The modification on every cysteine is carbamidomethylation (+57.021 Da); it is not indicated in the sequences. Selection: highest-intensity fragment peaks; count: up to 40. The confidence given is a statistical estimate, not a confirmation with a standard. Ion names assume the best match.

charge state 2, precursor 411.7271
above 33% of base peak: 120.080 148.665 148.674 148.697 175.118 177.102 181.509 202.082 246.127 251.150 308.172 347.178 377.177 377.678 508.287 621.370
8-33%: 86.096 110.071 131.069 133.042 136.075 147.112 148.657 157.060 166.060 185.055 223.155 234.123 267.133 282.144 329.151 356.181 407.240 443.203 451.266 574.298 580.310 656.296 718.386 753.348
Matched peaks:
m/z 175.118: y1+ +R
m/z 451.266: y3+ +YL
m/z 508.287: y4+ +G
m/z 621.370: y5+ +L
m/z 202.082: b2+ +SN
m/z 718.386: y6-NH3+
m/z 185.055: b2-NH3+
m/z 86.096: immonium L/I
m/z 136.075: immonium Y
Call: SNLGYLR [0.95]
Molecular formula: C36H59N11O11
Theoretical neutral mass: 821.4396 Da
Precursor error: +0.1 ppm
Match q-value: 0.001
Source protein: Importin-8 (IPO8, O15397)
Order not fixed by the main ion series: S1-N2, Y5-L6

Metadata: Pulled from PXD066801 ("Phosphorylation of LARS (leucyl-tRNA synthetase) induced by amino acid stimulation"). Sample source (organism): Homo sapiens. Sample conditions: strain: HEK293T; material: cells; genotype: overexpression of FLAG-tagged LARS; extract: anti-FLAG affinity purification, in-gel digest of LARS band. The proteins were cleaved with trypsin. Acquired on Orbitrap Eclipse.